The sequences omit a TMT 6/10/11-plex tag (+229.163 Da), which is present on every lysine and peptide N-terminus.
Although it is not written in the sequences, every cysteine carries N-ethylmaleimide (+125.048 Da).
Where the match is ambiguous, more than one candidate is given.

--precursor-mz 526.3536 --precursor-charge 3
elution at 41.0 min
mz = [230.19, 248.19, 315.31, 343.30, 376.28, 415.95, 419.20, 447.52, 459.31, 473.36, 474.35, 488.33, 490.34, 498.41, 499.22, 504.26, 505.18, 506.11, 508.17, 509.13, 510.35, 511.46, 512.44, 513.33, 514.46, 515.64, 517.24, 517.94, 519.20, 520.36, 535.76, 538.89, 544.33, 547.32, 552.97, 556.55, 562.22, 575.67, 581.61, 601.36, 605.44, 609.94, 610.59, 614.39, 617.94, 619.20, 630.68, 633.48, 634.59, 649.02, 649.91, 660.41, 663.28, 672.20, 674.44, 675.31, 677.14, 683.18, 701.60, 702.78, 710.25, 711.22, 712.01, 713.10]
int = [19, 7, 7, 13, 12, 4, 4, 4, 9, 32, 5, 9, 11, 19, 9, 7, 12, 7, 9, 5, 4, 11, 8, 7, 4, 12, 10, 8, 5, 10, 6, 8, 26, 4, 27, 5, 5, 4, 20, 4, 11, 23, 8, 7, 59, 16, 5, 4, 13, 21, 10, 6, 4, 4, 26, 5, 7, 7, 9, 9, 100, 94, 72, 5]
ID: LFGLSKPK
Estimated confidence: near certain
Molecular formula: C67[13C]12H132N13[15N]3O16 | Backbone bonds with an ion: 6 of 7 | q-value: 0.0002 | Protein match: A-kinase anchor protein 13 (Akap13, E9Q394) | Observed mass: 1576.039 Da | Stretches of unproven order: S5-K6
Labelled peaks:
a1: 315.31
b1: 343.30
y1: 376.28
y4 2+: 459.31
y2: 473.36
y2 isotope: 474.35
b2: 490.34
b3: 547.32
b6 2+: 552.97
y7 2+: 617.94
b4: 660.41

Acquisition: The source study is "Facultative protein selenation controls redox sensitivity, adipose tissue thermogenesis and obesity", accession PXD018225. Species sampled: Mus musculus. Digest: trypsin. The fragmentation method was CID, and the measurements were made on LTQ Orbitrap Velos. Low-resolution MS/MS; allow 0.5 m/z on fragment masses.